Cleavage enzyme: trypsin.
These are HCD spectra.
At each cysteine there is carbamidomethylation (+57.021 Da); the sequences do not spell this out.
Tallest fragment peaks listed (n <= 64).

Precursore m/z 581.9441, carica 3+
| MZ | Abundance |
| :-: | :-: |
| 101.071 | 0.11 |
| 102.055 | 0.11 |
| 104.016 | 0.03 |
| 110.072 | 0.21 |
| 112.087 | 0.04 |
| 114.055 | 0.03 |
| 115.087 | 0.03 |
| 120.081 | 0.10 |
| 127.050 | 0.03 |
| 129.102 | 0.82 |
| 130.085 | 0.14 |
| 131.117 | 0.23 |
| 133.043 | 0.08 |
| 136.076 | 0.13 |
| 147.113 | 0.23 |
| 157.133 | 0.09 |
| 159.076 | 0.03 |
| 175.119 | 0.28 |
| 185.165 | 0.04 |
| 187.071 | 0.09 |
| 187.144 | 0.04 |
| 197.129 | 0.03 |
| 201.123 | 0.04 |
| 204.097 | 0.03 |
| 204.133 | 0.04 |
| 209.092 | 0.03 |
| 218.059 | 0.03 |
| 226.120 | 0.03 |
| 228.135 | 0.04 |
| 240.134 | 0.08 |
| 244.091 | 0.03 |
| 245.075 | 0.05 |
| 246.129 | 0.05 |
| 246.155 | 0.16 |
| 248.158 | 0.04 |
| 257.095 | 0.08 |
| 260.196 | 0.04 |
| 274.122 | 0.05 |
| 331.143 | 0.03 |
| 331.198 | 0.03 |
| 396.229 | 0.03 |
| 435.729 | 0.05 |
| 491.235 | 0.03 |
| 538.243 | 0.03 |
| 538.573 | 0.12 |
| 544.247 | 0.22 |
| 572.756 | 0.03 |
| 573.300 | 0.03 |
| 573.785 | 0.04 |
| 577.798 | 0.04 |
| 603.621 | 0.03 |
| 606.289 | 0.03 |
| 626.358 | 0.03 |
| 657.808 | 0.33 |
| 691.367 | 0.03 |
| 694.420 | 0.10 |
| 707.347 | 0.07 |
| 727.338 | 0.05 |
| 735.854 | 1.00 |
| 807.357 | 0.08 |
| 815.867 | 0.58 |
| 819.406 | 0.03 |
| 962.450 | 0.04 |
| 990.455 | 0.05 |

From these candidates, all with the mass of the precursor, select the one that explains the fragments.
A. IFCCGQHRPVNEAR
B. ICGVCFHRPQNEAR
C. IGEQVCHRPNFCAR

B fits best. Matched b and y ions: 3 for A, 10 for B and 3 for C.

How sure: 0.99
Peak labels: y12(2+) = 735.854; y13(2+) = 815.867; y10(2+) = 657.808; y1 = 175.119; y13(3+) = 544.247; imm H = 110.072; y2 = 246.155; imm E = 102.055; imm Q = 101.071; imm F = 120.081; y13-17(2+) = 807.357; imm C(cam) = 133.043; y11(2+) = 707.347; a2 = 246.129; b2 = 274.122; y12-17(2+) = 727.338; y7(2+) = 435.729; imm R-17 = 112.087; y9(2+) = 577.798; internal CG = 218.059; internal NE = 244.091; internal PQ = 226.120; b3 = 331.143